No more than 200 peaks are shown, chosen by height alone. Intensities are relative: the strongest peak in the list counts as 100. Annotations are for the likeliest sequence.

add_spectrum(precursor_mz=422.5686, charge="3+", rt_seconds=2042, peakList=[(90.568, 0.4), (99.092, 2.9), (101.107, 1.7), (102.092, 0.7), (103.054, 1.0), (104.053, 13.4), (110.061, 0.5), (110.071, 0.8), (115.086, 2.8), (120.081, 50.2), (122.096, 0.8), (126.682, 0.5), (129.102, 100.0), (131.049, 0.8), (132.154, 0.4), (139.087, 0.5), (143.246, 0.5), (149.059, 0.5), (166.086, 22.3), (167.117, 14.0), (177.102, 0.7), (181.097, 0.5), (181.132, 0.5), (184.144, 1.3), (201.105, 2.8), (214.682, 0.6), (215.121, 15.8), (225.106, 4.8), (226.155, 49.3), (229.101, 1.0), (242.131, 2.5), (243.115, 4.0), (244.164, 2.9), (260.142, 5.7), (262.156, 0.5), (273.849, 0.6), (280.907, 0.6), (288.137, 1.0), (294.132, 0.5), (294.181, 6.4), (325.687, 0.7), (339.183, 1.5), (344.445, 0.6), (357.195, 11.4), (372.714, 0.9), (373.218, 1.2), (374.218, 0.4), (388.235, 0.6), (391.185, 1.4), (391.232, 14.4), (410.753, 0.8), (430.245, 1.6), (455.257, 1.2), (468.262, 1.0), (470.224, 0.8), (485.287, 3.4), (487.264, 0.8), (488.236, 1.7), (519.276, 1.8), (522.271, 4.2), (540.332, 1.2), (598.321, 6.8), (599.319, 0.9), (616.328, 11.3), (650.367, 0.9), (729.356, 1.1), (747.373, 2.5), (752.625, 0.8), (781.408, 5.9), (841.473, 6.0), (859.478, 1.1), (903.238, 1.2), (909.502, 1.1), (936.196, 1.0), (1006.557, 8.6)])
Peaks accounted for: 166.086 (y1 +F), 294.181 (y2 +K), 391.232 (y3 +P), 522.271 (y4 +M), 650.367 (y5 +K), 325.687 (y5^2), 781.408 (y6 +M), 909.502 (y7 +K), 455.257 (y7^2), 1006.557 (y8 +P), 260.142 (b2 +KM), 357.195 (b3 +P), 485.287 (b4 +K), 616.328 (b5 +M), 372.714 (b6^2 +K), 242.131 (b2-H2O), 243.115 (b2-NH3), 339.183 (b3-H2O), 468.262 (b4-NH3), 598.321 (b5-H2O), 101.107 (a1), 201.105 (internal-MP-CO), 226.155 (internal-PK), 229.101 (internal-MP), 388.235 (internal-KMK), 391.185 (internal-MKM), 488.236 (internal-MPKM), 519.276 (internal-KMKM), 104.053 (imm. M), 120.081 (imm. F), 599.319 (b5-H2O+i)
Assignment: KMPKMKMPKF
Confidence: confident
Competing matches: none close
Mods: none
Error: -1.5 ppm
Share of listed intensity explained: 57%
Protein: Neuroblast differentiation-associated protein AHNAK (AHNAK, Q09666)
Precursor neutral mass: 1264.684 Da
Order not fixed by the main ion series: K1-M2

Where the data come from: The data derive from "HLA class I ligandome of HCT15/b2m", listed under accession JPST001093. organism=Homo sapiens. Note that the peptides were measured with no protease digestion. Mass spectrometer: Q Exactive.